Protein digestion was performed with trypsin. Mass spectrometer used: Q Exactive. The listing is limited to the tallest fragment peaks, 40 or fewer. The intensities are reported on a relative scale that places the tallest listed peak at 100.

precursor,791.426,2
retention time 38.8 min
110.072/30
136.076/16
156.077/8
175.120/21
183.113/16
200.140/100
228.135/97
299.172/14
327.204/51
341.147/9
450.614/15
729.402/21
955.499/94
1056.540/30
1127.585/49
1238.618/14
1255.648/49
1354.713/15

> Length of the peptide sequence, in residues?
Residues: 14.

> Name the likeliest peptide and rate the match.
1. NLVQATPENIQQAR [99%]

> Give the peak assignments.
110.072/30 [unknown]
136.076/16 [unknown]
156.077/8 [unknown]
175.120/21 [y1]
183.113/16 [unknown]
200.140/100 [a2]
228.135/97 [b2]
299.172/14 [int(VQA)]
327.204/51 [b3]
341.147/9 [int(PEN)]
450.614/15 [unknown]
729.402/21 [y6]
955.499/94 [y8]
1056.540/30 [y9]
1127.585/49 [y10]
1238.618/14 [y11-NH3]
1255.648/49 [y11]
1354.713/15 [y12]

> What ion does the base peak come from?
The annotation at m/z 200.140 is a2, which stands for the first 2 residues (NL), charge 1+, minus CO.